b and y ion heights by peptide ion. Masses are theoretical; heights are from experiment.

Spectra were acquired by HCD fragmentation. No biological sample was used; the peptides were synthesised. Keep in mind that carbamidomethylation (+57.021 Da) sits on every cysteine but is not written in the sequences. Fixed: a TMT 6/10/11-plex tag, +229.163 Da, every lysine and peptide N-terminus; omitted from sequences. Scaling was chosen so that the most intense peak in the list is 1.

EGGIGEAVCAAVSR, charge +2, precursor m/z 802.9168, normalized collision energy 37
m/z 175.119 I 0.63 "y1"
m/z 262.151 I 0.19 "y2"
m/z 359.213 I 0.64 "b1"
m/z 361.219 I 0.10 "y3"
m/z 416.234 I 0.23 "b2"
m/z 432.257 I 0.15 "y4"
m/z 473.256 I 0.55 "b3"
m/z 503.294 I 0.19 "y5"
m/z 586.340 I 0.46 "b4"
m/z 643.361 I 0.25 "b5"
m/z 663.324 I 0.22 "y6"
m/z 762.393 I 0.14 "y7"
m/z 772.404 I 0.85 "b6"
m/z 833.430 I 0.50 "y8"
m/z 843.441 I 1.00 "b7"
m/z 942.509 I 0.61 "b8"
m/z 962.472 I 0.11 "y9"
m/z 1019.494 I 0.54 "y10"
m/z 1102.540 I 0.20 "b9"
m/z 1132.578 I 0.11 "y11"
m/z 1173.577 I 0.19 "b10"
m/z 1189.599 I 0.17 "y12"
m/z 1244.614 I 0.24 "b11"
m/z 1246.621 I 0.77 "y13"
m/z 1343.683 I 0.08 "b12"

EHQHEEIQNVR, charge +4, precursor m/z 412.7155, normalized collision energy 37
m/z 175.119 I 0.79 "y1"
m/z 248.639 I 0.04 "b2++"
m/z 274.187 I 0.38 "y2"
m/z 297.482 I 0.09 "b5+++"
m/z 312.669 I 0.17 "b3++"
m/z 340.496 I 0.09 "b6+++"
m/z 359.213 I 0.39 "b1"
m/z 381.198 I 0.80 "b4++"
m/z 388.230 I 0.61 "y3"
m/z 445.720 I 1.00 "b5++"
m/z 496.272 I 0.61 "b2"
m/z 510.241 I 0.90 "b6++"
m/z 516.289 I 0.29 "y4"
m/z 566.783 I 0.07 "b7++"
m/z 624.330 I 0.95 "b3"
m/z 629.373 I 0.04 "y5"
m/z 761.389 I 0.05 "b4"

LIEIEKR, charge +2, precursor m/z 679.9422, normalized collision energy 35
m/z 175.119 I 0.76 "y1"
m/z 343.254 I 0.84 "b1"
m/z 387.755 I 0.11 "y4++"
m/z 456.338 I 0.37 "b2"
m/z 508.819 I 0.07 "y6++"
m/z 532.377 I 1.00 "y2"
m/z 585.381 I 0.54 "b3"
m/z 592.886 I 0.23 "b6++"
m/z 698.465 I 0.21 "b4"
m/z 774.503 I 0.35 "y4"
m/z 827.508 I 0.66 "b5"
m/z 903.546 I 0.39 "y5"
m/z 1016.630 I 0.81 "y6"